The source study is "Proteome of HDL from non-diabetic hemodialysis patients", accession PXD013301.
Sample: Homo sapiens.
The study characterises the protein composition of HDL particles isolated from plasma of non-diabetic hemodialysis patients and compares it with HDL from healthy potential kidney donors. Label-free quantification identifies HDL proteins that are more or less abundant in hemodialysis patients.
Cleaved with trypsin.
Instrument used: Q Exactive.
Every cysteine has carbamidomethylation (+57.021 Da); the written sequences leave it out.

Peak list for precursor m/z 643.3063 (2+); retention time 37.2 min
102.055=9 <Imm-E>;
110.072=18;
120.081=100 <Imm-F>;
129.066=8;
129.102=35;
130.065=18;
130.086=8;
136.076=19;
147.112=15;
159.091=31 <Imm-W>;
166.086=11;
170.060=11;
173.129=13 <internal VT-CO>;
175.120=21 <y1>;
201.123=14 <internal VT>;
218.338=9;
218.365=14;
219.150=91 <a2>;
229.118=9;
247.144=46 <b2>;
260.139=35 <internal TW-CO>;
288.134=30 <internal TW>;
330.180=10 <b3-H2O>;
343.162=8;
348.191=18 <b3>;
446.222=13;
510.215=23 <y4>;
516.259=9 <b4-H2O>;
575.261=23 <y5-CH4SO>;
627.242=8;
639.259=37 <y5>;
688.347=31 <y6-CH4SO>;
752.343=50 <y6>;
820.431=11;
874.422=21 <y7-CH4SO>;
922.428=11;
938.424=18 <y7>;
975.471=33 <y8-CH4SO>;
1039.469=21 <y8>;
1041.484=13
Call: FVTWIEGM(ox)MR
Probability correct: 50%
Other possibilities: FVTWIEGMM(ox)R - 50%
Protein: Apolipoprotein(a) (LPA, P08519) | Location: 2029-2038 | Observed mass: 1284.598 Da